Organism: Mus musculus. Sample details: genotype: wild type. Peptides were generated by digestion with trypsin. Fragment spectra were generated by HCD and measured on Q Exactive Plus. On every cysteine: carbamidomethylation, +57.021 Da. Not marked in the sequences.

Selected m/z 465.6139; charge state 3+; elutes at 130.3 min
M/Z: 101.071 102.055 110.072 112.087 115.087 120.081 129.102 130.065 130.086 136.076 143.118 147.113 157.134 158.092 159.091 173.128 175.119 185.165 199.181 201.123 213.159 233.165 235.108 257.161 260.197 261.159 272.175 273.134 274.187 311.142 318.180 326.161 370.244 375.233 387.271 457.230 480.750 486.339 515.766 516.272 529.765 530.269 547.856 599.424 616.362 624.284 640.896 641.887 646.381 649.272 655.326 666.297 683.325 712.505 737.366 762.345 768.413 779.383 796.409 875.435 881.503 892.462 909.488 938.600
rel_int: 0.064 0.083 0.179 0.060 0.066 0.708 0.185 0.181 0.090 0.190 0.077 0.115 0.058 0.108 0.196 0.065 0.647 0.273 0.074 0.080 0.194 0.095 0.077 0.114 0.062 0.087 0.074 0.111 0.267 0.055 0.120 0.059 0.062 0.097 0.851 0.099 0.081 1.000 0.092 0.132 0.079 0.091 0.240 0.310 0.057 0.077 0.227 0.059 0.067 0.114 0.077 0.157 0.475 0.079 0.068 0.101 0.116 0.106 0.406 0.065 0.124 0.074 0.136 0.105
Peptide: NWRPQ[+0.9840]LLVLVR
ID confidence: near certain, 98%
Lower-ranked matches: none in contention
Formula: C65H107N19O15 | Calculated monoisotopic mass: 1393.8194 Da | Precursor error: +0.3 ppm | Bonds covered: 9 of 10 | Taxon: Mus musculus | Neutral mass: 1393.820 Da | Order not shown by the fragments: P4-Q5
Peak labels: 175.119 = y1, 274.187 = y2, 387.271 = y3, 486.339 = y4, 599.424 = y5, 712.505 = y6, 938.600 = y8, 547.856 = y9 2+, 640.896 = y10 2+, 457.230 = b3, 683.325 = b5, 796.409 = b6, 909.488 = b7, 158.092 = y1-NH3, 257.161 = y2-NH3, 370.244 = y3-NH3, 666.297 = b5-NH3, 779.383 = b6-NH3, 892.462 = b7-NH3, 273.134 = a2, 655.326 = a5, 768.413 = a6, 881.503 = a7, 185.165 = internal LV-CO, 213.159 = internal LV, 112.087 = imm. R-NH3, 159.091 = imm. W